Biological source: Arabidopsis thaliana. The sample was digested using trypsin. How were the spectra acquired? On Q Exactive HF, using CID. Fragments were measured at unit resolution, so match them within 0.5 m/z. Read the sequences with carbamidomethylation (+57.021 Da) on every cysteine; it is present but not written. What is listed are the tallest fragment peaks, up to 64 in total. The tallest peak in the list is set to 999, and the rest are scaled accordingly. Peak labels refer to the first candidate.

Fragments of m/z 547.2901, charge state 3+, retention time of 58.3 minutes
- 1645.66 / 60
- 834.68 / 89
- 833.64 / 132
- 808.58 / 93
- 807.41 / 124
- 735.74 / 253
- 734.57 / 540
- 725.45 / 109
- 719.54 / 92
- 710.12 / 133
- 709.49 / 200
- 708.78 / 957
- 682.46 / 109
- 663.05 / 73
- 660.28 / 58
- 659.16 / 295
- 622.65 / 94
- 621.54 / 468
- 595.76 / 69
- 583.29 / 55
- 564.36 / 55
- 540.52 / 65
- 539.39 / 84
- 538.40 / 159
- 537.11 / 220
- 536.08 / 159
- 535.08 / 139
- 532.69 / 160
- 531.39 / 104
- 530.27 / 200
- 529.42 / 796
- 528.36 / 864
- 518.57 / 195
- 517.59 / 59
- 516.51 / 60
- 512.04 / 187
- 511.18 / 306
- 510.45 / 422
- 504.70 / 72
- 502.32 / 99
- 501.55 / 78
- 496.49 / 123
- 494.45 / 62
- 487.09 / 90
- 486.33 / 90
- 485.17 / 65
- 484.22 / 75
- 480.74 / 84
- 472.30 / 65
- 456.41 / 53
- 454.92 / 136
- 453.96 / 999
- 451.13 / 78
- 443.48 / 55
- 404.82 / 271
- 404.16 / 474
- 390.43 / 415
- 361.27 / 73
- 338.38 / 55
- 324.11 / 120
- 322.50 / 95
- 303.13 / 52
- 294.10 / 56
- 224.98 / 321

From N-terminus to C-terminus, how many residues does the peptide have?
13 residues.

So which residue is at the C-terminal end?
R (arginine).

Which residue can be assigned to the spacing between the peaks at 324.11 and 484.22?
A residue mass of 160.03, that of cysteine (C) with carbamidomethylation, matches the observed gap of 160.11.

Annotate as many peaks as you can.
338.38 [y2 +YR] | 451.13 [y3 +L] | 564.36 [y4 +L] | 621.54 [y5 +G] | 734.57 [y6 +L] | 833.64 [y7 +V] | 659.16 [y10²⁺ +CWH] | 708.78 [y11²⁺ +V] | 518.57 [y12³⁺ +H] | 224.98 [b2 +SH] | 324.11 [b3 +V] | 484.22 [b4 +C] | 807.41 [b6 +WH] | 404.16 [b6²⁺] | 453.96 [b7²⁺ +V] | 303.13 [b7³⁺] | 510.45 [b8²⁺ +L] | 595.76 [b10²⁺ +GL] | 501.55 [b8-H2O²⁺] | 456.41 [a4] | 622.65 [y5 M+1] | 735.74 [y6 M+1] | 834.68 [y7 M+1]

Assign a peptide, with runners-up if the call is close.
SHVCWHVLGLLYR, 0.99

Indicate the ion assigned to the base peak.
m/z 453.96 = b7²⁺; the first 7 residues (SHVCWHV), charge 2+.